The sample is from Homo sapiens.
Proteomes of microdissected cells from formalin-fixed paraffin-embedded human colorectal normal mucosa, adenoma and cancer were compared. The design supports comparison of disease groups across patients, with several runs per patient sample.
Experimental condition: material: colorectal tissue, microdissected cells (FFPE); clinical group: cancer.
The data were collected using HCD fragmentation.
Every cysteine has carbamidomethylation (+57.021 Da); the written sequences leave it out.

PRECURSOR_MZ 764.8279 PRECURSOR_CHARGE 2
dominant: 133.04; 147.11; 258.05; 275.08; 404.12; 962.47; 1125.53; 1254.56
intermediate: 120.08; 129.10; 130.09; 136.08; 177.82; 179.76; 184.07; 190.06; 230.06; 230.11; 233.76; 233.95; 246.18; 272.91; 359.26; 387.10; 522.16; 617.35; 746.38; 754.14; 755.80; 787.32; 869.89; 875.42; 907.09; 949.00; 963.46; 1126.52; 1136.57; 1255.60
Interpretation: CNEYSEEEELVK 99%
Monoisotopic mass: 1527.6399 Da; Intensity explained: 73%; Bond coverage: 9 of 11; Source protein: ATP-dependent RNA helicase DHX30 (DHX30, Q7L2E3); Position in protein: 1005-1016; Species: Homo sapiens; Measured neutral mass: 1527.641 Da; Residues the ladder does not order: C1-N2
Peak annotations: 147.11 (y(1)+), 246.18 (y(2)+), 359.26 (y(3)+), 617.35 (y(5)+), 746.38 (y(6)+), 875.42 (y(7)+), 962.47 (y(8)+), 1125.53 (y(9)+), 1254.56 (y(10)+), 275.08 (b(2)+), 404.12 (b(3)+), 129.10 (y(1)-H2O+), 130.09 (y(1)-NH3+), 258.05 (b(2)-NH3+), 387.10 (b(3)-NH3+), 133.04 (a(1)+), 136.08 (imm(Y))